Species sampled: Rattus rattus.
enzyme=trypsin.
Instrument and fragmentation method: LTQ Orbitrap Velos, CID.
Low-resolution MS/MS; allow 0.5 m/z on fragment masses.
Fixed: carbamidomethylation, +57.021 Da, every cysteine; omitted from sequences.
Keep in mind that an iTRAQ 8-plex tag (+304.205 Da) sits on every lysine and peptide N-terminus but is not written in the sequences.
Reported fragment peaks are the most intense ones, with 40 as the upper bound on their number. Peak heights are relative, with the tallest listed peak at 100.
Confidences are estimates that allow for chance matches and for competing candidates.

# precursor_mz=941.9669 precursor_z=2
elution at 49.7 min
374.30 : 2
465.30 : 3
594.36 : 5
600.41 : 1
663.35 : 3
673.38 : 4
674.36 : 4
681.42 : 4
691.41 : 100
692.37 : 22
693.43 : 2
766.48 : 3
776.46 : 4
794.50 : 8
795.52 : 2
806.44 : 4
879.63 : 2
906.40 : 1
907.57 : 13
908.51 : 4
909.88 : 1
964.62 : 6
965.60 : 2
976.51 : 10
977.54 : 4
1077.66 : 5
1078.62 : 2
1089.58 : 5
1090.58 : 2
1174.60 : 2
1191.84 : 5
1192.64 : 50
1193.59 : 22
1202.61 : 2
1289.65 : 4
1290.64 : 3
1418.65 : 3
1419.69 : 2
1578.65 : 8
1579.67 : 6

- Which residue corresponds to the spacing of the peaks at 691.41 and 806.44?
  Spacing 115.03 -> aspartate (D), residue mass 115.03.

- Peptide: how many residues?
  Its length is 14 residues.

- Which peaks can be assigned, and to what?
  465.30: b1, 663.35: b3-H2O, 673.38: y6-H2O, 674.36: y6-NH3, 681.42: b3, 691.41: y6, 692.37: y6 13C, 766.48: a4, 776.46: b4-H2O, 794.50: b4, 795.52: b4 13C, 806.44: y7, 879.63: a5, 907.57: b5, 908.51: b5 13C, 964.62: b6, 965.60: b6 13C, 976.51: y9, 977.54: y9 13C, 1077.66: b7, 1078.62: b7 13C, 1089.58: y10, 1090.58: y10 13C, 1174.60: b8-H2O, 1192.64: b8, 1193.59: b8 13C, 1202.61: y11, 1418.65: y13, 1419.69: y13 13C

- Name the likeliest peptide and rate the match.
  CESLLGLDPATCSR
Probability correct: 0.99

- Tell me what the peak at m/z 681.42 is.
  The peak at m/z 681.42 comes from b3, that is, the first 3 residues (CES), charge 1+.

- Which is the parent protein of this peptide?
  Fam91a1 protein (Fam91a1, B2RYP3, Rattus norvegicus), residues 479 to 492.